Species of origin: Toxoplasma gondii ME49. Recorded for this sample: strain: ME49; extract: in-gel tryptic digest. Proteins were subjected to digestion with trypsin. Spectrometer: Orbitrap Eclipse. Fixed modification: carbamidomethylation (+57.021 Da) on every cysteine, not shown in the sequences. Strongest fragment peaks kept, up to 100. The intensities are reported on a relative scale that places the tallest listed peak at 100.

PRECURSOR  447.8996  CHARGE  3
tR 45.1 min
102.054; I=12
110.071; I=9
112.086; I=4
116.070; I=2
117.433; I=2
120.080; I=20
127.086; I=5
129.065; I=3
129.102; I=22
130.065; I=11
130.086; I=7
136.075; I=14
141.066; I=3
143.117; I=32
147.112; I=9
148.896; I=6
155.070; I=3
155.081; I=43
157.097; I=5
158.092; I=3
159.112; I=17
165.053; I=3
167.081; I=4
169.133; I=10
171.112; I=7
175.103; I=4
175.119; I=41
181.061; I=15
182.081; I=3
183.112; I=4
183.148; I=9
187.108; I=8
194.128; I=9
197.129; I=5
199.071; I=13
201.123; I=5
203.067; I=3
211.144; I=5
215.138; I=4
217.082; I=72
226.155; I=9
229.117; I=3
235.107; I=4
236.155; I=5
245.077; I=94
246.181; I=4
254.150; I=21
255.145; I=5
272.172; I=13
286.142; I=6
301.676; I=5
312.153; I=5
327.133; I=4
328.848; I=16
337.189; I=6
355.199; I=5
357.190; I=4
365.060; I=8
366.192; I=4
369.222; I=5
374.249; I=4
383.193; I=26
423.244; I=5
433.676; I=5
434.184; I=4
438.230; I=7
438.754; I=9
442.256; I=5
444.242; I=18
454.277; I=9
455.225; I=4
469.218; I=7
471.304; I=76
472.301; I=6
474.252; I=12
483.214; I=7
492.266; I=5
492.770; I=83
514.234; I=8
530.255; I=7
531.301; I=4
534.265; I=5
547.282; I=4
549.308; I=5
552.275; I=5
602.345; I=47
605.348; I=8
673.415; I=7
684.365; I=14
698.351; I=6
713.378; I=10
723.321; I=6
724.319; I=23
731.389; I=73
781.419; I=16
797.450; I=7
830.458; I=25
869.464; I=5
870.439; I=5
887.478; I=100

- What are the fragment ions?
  {"y1 +R": 175.119, "y3 +AK": 374.249, "y4 +P": 471.304, "y4^2": 236.155, "y5 +M": 602.345, "y5^2": 301.676, "y6 +E": 731.389, "y6^2": 366.192, "y7 +V": 830.458, "y8 +G": 887.478, "y8^2": 444.242, "y9^2 +P": 492.770, "y9^3": 328.848, "y10^2 +I": 549.308, "b2 +DE": 245.077, "y1-NH3": 158.092, "y4-NH3": 454.277, "y6-H2O": 713.378, "y6-H2O^2": 357.190, "y8-H2O": 869.464, "y8-NH3": 870.439, "a2": 217.082, "internal-PG-CO": 127.086, "internal-GV-CO": 129.102, "internal-PG": 155.081, "internal-GV": 157.097, "internal-IP-CO": 183.148, "internal-VE-CO": 201.123, "internal-IP": 211.144, "internal-VE": 229.117, "internal-PGV": 254.150, "internal-GVE": 286.142, "internal-PGVE": 383.193, "internal-PGVEM": 514.234, "imm E": 102.054, "imm R-NH3": 112.086}

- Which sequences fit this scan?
  DEIPGVEMPAKR
Assignment confidence: almost certain